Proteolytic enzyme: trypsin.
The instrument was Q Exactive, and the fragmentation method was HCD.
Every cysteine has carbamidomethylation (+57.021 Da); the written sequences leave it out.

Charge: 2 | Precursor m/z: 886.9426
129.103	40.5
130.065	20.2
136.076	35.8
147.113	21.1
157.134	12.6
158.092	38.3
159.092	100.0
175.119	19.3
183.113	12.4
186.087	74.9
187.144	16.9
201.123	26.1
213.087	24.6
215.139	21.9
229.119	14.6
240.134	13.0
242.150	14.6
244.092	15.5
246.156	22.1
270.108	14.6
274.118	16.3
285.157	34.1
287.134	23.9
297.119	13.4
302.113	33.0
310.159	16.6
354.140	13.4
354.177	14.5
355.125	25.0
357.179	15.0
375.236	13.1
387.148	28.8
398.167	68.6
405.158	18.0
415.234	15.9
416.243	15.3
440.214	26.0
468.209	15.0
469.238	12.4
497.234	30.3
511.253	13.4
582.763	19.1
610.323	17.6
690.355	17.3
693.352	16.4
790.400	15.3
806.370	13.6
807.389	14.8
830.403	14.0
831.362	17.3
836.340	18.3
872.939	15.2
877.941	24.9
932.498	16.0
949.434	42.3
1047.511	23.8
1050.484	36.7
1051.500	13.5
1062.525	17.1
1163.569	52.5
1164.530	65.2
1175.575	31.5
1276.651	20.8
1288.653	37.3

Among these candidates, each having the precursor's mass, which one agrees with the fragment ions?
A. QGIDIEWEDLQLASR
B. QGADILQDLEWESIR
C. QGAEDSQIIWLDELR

B
Matches (b and y ions) = 2 for A, 7 for B and 2 for C.

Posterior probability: 0.99
Explained peaks: 175.119 is y(1), 375.236 is y(3), 690.355 is y(5), 1047.511 is y(8), 1175.575 is y(9), 1288.653 is y(10), 186.087 is b(2), 354.140 is b(4)-H2O, 355.125 is b(4)-NH3, 468.209 is b(5)-NH3, 158.092 is a(2), 877.941 is parent-H2O++, 244.092 is int(GAD), 357.179 is int(LQD), 159.092 is immonium W